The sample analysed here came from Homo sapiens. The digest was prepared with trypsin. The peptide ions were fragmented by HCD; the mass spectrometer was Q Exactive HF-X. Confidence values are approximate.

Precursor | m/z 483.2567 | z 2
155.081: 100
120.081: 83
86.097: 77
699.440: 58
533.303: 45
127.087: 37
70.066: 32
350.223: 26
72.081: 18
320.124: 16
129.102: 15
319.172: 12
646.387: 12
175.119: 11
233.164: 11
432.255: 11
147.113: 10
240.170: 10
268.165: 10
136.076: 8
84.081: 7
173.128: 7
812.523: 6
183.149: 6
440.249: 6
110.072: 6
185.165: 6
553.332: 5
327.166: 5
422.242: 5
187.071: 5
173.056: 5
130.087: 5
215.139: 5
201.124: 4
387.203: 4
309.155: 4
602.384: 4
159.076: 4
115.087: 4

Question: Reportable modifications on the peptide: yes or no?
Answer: Modifications to report: none.

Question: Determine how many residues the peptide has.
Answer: 9 residues long.

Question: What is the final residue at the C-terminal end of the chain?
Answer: Arginine [R].

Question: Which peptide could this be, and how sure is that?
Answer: GDFITIGSR
Estimated confidence: 0.99

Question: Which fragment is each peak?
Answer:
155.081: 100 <?>
120.081: 83 <immonium F>
86.097: 77 <immonium L/I>
699.440: 58 <?>
533.303: 45 <y5>
127.087: 37 <?>
70.066: 32 <?>
350.223: 26 <?>
72.081: 18 <?>
320.124: 16 <b3>
129.102: 15 <?>
319.172: 12 <y3>
646.387: 12 <y6>
175.119: 11 <y1>
233.164: 11 <?>
432.255: 11 <y4>
147.113: 10 <?>
240.170: 10 <?>
268.165: 10 <?>
136.076: 8 <?>
84.081: 7 <?>
173.128: 7 <?>
812.523: 6 <?>
183.149: 6 <?>
440.249: 6 <?>
110.072: 6 <?>
185.165: 6 <?>
553.332: 5 <?>
327.166: 5 <?>
422.242: 5 <?>
187.071: 5 <?>
173.056: 5 <b2>
130.087: 5 <?>
215.139: 5 <?>
201.124: 4 <?>
387.203: 4 <?>
309.155: 4 <?>
602.384: 4 <?>
159.076: 4 <?>
115.087: 4 <?>

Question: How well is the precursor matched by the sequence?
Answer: Compared with the calculated m/z (483.2562), the error amounts to +1.1 ppm.

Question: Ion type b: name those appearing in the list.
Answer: b2 and b3.